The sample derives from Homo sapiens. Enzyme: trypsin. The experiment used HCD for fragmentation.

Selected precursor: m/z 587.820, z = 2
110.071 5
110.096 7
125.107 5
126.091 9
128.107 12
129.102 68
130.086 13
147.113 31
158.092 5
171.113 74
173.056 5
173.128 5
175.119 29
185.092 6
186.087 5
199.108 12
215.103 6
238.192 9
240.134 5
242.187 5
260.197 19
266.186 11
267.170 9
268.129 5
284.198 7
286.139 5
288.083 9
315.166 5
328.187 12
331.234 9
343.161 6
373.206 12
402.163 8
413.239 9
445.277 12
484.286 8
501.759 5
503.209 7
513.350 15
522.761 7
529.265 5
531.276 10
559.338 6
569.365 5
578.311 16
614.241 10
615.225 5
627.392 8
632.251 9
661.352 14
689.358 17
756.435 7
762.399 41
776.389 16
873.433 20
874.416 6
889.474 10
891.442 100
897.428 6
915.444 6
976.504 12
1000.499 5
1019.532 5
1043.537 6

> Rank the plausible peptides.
{"[Acetyl]-LKETSENALK": "confident"}

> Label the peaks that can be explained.
a(1)+ at 128.11, y(1)-H2O+ at 129.10, y(1)-NH3+ at 130.09, y(1)+ at 147.11, y(2)-H2O+ at 242.19, y(2)+ at 260.20, b(2)-H2O+ at 266.19, b(2)-NH3+ at 267.17, b(2)+ at 284.20, y(3)+ at 331.23, int. SENA at 402.16, b(3)+ at 413.24, y(4)+ at 445.28, y(9)-NH3++ at 501.76, y(6)+ at 661.35, y(7)+ at 762.40, y(8)-H2O+ at 873.43, y(8)-NH3+ at 874.42, y(8)+ at 891.44, b(8)-H2O+ at 897.43, b(8)+ at 915.44, y(9)+ at 1019.53

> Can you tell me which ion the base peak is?
The ion y(8)+ accounts for m/z 891.442: the last 8 residues (ETSENALK), charge 1+.

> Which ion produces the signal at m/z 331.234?
At m/z 331.234: y(3)+, corresponding to the last 3 residues (ALK), charge 1+.

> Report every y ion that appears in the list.
y1, y2, y3, y4, y6, y7, y8 and y9.